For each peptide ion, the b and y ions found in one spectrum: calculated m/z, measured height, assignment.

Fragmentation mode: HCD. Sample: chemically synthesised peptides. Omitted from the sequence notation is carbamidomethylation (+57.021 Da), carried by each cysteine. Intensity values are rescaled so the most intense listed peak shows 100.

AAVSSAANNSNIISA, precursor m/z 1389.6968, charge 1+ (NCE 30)
1. 242.150; 12.0 [b3]
2. 329.182; 14.0 [b4]
3. 416.214; 27.0 [b5]
4. 487.251; 46.0 [b6]
5. 558.288; 59.0 [b7]
6. 672.331; 24.0 [b8]
7. 786.374; 39.0 [b9]
8. 873.406; 33.0 [b10]
9. 987.449; 57.0 [b11]
10. 1100.533; 100.0 [b12]

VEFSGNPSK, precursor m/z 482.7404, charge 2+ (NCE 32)
1. 147.113; 5.0 [y1]
2. 229.118; 58.0 [b2]
3. 234.145; 5.0 [y2]
4. 295.151; 1.0 [y6++]
5. 331.198; 64.0 [y3]
6. 368.685; 2.0 [y7++]
7. 376.187; 1.0 [b3]
8. 445.241; 5.0 [y4]
9. 502.262; 19.0 [y5]
10. 589.294; 44.0 [y6]
11. 736.362; 100.0 [y7]
12. 865.405; 22.0 [y8]

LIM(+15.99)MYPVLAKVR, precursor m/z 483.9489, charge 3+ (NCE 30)
1. 175.119; 15.0 [y1]
2. 201.645; 1.0 [y3++]
3. 227.175; 24.0 [b2]
4. 237.163; 3.0 [y4++]
5. 274.187; 7.0 [y2]
6. 293.705; 5.0 [y5++]
7. 343.240; 2.0 [y6++]
8. 374.211; 11.0 [b3]
9. 391.766; 58.0 [y7++]
10. 402.282; 11.0 [y3]
11. 473.319; 48.0 [y4]
12. 505.251; 4.0 [b4]
13. 538.818; 18.0 [y9++]
14. 586.404; 42.0 [y5]
15. 612.336; 40.0 [y10++]
16. 668.315; 13.0 [b5]
17. 668.878; 9.0 [y11++]
18. 685.472; 12.0 [y6]
19. 765.367; 1.0 [b6]
20. 782.525; 100.0 [y7]
21. 864.436; 2.0 [b7]
22. 945.588; 19.0 [y8]
23. 1076.629; 7.0 [y9]

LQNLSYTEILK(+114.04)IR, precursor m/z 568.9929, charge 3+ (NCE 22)
1. 175.119; 19.0 [y1]
2. 242.150; 40.0 [b2]
3. 288.203; 28.0 [y2]
4. 322.216; 12.0 [y4++]
5. 356.193; 9.0 [b3]
6. 378.758; 17.0 [y5++]
7. 469.277; 10.0 [b4]
8. 493.803; 10.0 [y7++]
9. 530.341; 57.0 [y3]
10. 556.309; 9.0 [b5]
11. 618.851; 20.0 [y9++]
12. 643.425; 100.0 [y4]
13. 675.393; 8.0 [y10++]
14. 719.372; 8.0 [b6]
15. 732.414; 87.0 [y11++]
16. 756.509; 27.0 [y5]
17. 796.444; 17.0 [y12++]
18. 885.552; 17.0 [y6]
19. 949.463; 43.0 [b8]
20. 1062.547; 17.0 [b9]
21. 1149.663; 6.0 [y8]

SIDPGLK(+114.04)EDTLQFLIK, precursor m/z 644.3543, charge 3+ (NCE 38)
1. 147.113; 69.0 [y1]
2. 187.144; 9.0 [y3++]
3. 201.123; 100.0 [b2]
4. 260.197; 59.0 [y2]
5. 316.150; 33.0 [b3]
6. 373.281; 28.0 [y3]
7. 381.250; 5.0 [y6++]
8. 520.349; 39.0 [y4]
9. 583.309; 6.0 [b6]
10. 648.408; 26.0 [y5]
11. 674.877; 6.0 [y10++]
12. 761.492; 18.0 [y6]
13. 808.456; 38.0 [y13++]
14. 836.433; 77.0 [b14++]
15. 862.540; 21.0 [y7]
16. 977.567; 27.0 [y8]
17. 1106.609; 43.0 [y9]
18. 1348.747; 13.0 [y10]

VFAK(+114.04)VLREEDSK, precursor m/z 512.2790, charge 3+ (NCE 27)
1. 147.113; 3.0 [y1]
2. 234.145; 23.0 [y2]
3. 247.144; 12.0 [b2]
4. 318.181; 1.0 [b3]
5. 349.172; 2.0 [y3]
6. 438.725; 2.0 [y7++]
7. 488.259; 3.0 [y8++]
8. 560.319; 1.0 [b4]
9. 644.846; 100.0 [y10++]
10. 651.346; 6.0 [b10++]
11. 718.381; 62.0 [y11++]
12. 763.358; 1.0 [y6]
13. 876.442; 1.0 [y7]
14. 975.511; 2.0 [y8]

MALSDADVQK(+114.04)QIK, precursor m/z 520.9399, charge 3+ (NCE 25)
1. 147.113; 17.0 [y1]
2. 203.085; 42.0 [b2]
3. 260.197; 6.0 [y2]
4. 316.169; 7.0 [b3]
5. 379.730; 3.0 [y5++]
6. 388.255; 7.0 [y3]
7. 429.264; 14.0 [y6++]
8. 486.777; 2.0 [y7++]
9. 522.296; 7.0 [y8++]
10. 579.809; 10.0 [y9++]
11. 623.325; 56.0 [y10++]
12. 630.393; 22.0 [y4]
13. 679.867; 100.0 [y11++]
14. 704.292; 18.0 [b7]
15. 715.386; 72.0 [y12++]
16. 758.452; 25.0 [y5]
17. 857.520; 9.0 [y6]
18. 972.547; 11.0 [y7]
19. 1043.584; 4.0 [y8]
20. 1158.611; 4.0 [y9]
21. 1245.643; 6.0 [y10]